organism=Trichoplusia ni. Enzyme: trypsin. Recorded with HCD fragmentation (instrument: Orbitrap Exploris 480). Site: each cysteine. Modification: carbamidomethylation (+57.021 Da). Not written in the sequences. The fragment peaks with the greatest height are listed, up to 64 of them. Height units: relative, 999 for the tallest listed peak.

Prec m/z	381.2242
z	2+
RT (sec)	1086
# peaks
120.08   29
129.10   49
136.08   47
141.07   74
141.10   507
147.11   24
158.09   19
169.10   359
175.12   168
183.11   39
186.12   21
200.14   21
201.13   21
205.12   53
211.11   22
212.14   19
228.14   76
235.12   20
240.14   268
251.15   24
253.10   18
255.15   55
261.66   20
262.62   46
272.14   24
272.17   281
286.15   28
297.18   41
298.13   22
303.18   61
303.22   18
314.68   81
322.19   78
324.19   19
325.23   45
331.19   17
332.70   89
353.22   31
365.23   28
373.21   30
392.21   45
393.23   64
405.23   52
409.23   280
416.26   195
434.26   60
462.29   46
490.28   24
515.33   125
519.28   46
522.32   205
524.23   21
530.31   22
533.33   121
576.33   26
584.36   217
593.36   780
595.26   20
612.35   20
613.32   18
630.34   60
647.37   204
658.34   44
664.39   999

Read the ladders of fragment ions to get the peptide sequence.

Precursor (2+) at m/z 381.2242: neutral mass 760.434 Da.

We read the y series from the C-terminus, starting from water plus a proton (19.018):
y1 175.12: +156.10 = R
y2 272.17: +97.05 = P
y3 409.23: +137.06 = H
y4 522.32: +113.09 = L/I
y5 593.36: +71.04 = A
y6 664.39: +71.03 = A
The last y ion falls 97.05 short of MH+, which corresponds to P

b ladder, starting at 1.007 for a proton, read from the N-terminus:
b2 169.10: +168.09 = a gap that fits A + P (order open)
b3 240.14: +71.04 = A
b4 353.22: +113.08 = L/I
b5 490.28: +137.06 = H
The last b ion falls 253.15 short of MH+ minus water, which corresponds to a gap that fits P + R (order open)

Matched to PAALHPR, 760.434 Da calc. Telling L from I takes more than these masses.

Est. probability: 99%
Identified fragments: {"175.12": "y1", "272.17": "y2", "409.23": "y3", "522.32": "y4", "261.66": "y4(2+)", "593.36": "y5", "297.18": "y5(2+)", "664.39": "y6", "332.70": "y6(2+)", "169.10": "b2", "240.14": "b3", "353.22": "b4", "490.28": "b5", "158.09": "y1-NH3", "255.15": "y2-NH3", "392.21": "y3-NH3", "576.33": "y5-NH3", "647.37": "y6-NH3", "324.19": "y6-NH3(2+)", "141.10": "a2", "212.14": "a3", "325.23": "a4", "462.29": "a5", "235.12": "int(HP)", "251.15": "int(LH)", "322.19": "int(ALH)", "393.23": "int(AALH)"}